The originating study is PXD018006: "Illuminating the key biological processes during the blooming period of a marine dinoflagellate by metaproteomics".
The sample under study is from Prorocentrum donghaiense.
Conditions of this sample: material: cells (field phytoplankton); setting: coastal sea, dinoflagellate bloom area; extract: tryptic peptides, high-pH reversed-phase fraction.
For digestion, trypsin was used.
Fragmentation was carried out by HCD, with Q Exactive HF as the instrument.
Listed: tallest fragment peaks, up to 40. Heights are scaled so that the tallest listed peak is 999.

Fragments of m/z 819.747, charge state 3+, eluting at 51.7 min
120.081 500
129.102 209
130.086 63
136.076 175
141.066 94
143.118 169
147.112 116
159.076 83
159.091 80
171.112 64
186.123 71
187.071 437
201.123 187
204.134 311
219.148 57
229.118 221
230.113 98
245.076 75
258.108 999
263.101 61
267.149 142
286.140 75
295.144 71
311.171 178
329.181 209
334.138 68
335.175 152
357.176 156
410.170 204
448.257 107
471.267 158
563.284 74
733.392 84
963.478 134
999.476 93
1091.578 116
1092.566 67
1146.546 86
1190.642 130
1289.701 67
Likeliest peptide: ADAVFFDVDSTVVKTEGIDLMGK
Certainty: 99%
Mods: none
Explained intensity: 82%
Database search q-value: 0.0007
Ions assigned:
m/z 120.08: immonium F
m/z 129.10: y1-18
m/z 130.09: y1-17
m/z 143.12: internal AV-28
m/z 147.11: y1
m/z 159.08: a2
m/z 171.11: internal AV
m/z 186.12: y2-18
m/z 187.07: b2
m/z 201.12: internal TV
m/z 204.13: y2
m/z 229.12: internal ID
m/z 230.11: a3
m/z 258.11: b3
m/z 263.10: internal FD
m/z 267.15: internal FF-28
m/z 286.14: internal DAV
m/z 295.14: internal FF
m/z 329.18: a4
m/z 335.18: y3
m/z 357.18: b4
m/z 410.17: internal FFD
m/z 448.26: y4
m/z 563.28: y5
m/z 733.39: y7
m/z 963.48: y9
m/z 1091.58: y10
m/z 1190.64: y11
m/z 1289.70: y12